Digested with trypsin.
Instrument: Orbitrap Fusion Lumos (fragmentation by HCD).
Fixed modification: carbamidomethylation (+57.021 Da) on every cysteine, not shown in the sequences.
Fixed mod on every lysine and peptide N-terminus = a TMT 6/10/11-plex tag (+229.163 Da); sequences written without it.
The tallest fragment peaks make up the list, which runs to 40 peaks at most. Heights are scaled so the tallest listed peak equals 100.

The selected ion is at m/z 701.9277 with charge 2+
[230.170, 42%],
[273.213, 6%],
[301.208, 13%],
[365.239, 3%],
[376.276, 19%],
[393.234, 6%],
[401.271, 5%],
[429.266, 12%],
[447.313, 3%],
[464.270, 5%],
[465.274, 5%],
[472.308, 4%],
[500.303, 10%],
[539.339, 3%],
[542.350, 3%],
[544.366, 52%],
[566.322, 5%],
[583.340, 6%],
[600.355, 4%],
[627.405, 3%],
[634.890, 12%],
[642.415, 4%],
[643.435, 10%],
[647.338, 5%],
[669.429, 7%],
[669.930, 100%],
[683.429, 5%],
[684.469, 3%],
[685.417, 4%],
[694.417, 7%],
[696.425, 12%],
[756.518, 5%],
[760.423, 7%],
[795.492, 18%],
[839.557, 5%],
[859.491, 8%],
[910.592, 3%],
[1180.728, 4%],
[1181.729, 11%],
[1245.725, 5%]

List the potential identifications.
AQAM[+15.9949]LVPAK 99%

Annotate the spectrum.
intact tag at 230.170 | a1 at 273.213 | b1 at 301.208 | y1 at 376.276 | a2 at 401.271 | b2 at 429.266 | y2 at 447.313 | a3 at 472.308 | b3 at 500.303 | y3 at 544.366 | b4-CH4SO at 583.340 | y4 at 643.435 | b4 at 647.338 | prec-CH4SO++ at 669.930 | b5-CH4SO at 696.425 | y5 at 756.518 | b5 at 760.423 | b6-CH4SO at 795.492 | y6-CH4SO at 839.557 | b6 at 859.491 | y7-CH4SO at 910.592